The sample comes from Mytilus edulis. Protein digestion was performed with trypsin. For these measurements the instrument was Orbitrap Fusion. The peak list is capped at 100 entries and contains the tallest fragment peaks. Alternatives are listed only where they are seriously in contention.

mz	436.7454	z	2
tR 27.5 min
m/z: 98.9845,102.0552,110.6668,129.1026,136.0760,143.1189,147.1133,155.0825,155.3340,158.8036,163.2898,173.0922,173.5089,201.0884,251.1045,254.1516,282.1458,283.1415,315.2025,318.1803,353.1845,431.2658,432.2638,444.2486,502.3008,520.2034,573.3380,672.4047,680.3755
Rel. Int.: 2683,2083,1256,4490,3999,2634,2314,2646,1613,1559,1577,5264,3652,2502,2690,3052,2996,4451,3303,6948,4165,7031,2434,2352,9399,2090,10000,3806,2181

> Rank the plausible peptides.
EAVAALGNK
Reliability: 0.99
Runners-up: none

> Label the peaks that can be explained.
y(1): 147.1133
y(3): 318.1803
y(4): 431.2658
y(5): 502.3008
y(6): 573.3380
y(7): 672.4047
b(2): 201.0884
y(1)-H2O: 129.1026
b(3)-H2O: 282.1458
b(4)-H2O: 353.1845
a(1): 102.0552
a(2): 173.0922